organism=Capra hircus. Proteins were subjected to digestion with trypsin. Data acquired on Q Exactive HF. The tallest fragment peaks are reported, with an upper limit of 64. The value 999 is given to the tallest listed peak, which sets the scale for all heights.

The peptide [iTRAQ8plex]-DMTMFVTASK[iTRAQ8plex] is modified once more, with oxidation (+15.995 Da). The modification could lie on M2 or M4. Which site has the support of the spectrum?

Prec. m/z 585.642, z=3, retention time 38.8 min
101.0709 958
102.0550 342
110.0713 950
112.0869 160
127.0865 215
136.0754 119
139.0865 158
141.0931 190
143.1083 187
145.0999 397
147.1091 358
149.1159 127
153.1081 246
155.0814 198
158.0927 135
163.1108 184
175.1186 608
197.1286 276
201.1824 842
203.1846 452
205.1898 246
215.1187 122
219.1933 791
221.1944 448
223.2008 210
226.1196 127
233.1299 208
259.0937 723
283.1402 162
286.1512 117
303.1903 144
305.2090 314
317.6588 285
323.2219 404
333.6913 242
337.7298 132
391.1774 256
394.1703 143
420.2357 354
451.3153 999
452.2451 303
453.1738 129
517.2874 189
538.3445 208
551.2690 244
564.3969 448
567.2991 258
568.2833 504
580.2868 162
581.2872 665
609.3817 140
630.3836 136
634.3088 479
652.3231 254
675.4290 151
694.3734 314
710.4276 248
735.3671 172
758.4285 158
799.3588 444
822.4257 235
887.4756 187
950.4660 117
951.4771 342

The modified residue is M4: [iTRAQ8plex]-DMTM[Oxidation]FVTASK[iTRAQ8plex]. M4 accounts for b2 at 551.2690 and b3 at 652.3231, which M2 cannot do.

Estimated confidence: 99%
Peak labels:
intact tag 305.21
b1 420.24
y1 451.32
y2 538.34
b2 551.27
y3 609.38
b3-H2O 634.31
b3 652.32
y4 710.43
b4 799.36